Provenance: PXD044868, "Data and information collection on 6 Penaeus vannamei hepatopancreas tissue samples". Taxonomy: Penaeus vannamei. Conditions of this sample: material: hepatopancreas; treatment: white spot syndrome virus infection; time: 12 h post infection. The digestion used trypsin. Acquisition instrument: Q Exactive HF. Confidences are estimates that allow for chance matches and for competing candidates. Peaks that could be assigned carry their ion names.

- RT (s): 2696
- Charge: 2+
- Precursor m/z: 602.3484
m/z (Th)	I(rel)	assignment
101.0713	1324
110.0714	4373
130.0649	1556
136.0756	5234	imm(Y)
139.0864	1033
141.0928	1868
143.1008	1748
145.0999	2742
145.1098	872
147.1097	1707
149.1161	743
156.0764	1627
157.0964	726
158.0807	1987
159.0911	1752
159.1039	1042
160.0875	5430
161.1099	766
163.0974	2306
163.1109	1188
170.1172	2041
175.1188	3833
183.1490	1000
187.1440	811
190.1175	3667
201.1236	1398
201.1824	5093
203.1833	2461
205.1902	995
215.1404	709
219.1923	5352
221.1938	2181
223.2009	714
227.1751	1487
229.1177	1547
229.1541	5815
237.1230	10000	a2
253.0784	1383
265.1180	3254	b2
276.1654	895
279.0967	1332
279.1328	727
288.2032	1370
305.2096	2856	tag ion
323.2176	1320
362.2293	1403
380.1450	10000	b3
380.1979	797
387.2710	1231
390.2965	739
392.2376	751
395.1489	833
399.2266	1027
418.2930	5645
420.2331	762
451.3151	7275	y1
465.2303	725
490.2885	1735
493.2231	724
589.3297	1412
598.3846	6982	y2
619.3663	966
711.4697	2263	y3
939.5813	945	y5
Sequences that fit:
  TYDLLFK[iTRAQ8plex], 80%
  TYDIIFK[iTRAQ8plex], 15%
Measured neutral mass: 1202.682 Da